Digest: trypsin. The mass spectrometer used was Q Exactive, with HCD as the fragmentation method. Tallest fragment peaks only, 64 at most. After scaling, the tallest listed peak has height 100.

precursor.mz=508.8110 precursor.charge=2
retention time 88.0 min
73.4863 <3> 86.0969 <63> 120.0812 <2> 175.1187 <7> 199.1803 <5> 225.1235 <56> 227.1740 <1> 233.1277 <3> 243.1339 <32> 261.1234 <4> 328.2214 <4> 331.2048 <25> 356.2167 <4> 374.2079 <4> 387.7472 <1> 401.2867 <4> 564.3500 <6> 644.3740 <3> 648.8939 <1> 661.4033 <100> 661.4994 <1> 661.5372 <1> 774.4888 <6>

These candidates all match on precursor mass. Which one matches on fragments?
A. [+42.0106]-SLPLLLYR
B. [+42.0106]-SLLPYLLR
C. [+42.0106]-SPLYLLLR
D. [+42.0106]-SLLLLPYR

B.

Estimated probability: 99%
Peak annotations:
* 86.0969 = immonium L/I
* 175.1187 = y1
* 199.1803 = int. LL-CO
* 225.1235 = b2-H2O
* 227.1740 = int. LL
* 233.1277 = int. PY-CO
* 243.1339 = b2
* 261.1234 = int. PY
* 328.2214 = a3
* 331.2048 = y5++
* 356.2167 = b3
* 374.2079 = int. LPY
* 387.7472 = y6++
* 401.2867 = y3
* 564.3500 = y4
* 644.3740 = y5-NH3
* 661.4033 = y5
* 774.4888 = y6